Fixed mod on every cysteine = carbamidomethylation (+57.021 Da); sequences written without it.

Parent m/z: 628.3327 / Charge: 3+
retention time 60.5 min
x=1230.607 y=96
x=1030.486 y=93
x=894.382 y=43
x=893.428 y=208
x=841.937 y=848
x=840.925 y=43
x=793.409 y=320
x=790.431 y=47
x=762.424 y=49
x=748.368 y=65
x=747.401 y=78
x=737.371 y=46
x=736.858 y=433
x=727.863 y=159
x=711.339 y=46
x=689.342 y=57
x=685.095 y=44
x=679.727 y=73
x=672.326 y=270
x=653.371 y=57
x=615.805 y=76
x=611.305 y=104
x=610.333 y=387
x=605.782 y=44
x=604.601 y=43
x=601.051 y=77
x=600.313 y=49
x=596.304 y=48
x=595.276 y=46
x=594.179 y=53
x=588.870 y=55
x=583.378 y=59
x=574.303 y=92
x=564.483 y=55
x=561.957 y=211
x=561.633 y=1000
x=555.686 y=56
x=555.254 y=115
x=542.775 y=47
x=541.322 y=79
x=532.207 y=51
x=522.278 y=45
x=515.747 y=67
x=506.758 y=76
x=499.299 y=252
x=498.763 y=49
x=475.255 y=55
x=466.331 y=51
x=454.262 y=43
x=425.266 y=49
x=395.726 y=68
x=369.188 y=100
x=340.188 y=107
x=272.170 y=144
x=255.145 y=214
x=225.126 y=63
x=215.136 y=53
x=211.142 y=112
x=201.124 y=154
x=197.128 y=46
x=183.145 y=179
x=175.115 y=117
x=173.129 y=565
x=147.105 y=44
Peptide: TVPLEISLHGFDVYHR
Confidence: confident, 99%
Mods: none; Molecular formula: C87H131N23O24; Calculated monoisotopic mass: 1881.9737 Da; Mass error: +1.3 ppm; Bonds covered: 7 of 15; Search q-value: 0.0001; Organism: Toxoplasma gondii; Measured neutral mass: 1881.976 Da; Order not shown by the fragments: T1-V2, L4-I6, S7-L8, G10-F11, V13-R16
Ions assigned:
574.30 → y4+
689.34 → y5+
893.43 → y7+
1030.49 → y8+
515.75 → y8++
1230.61 → y10+
615.81 → y10++
793.41 → y13++
841.94 → y14++
201.12 → b2+
727.86 → y12-H2O++
173.13 → a2+
340.19 → internal-PLE

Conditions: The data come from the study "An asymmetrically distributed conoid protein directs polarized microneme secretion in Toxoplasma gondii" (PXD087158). Source species: Toxoplasma gondii ME49. The protein sample was treated with trypsin for digestion.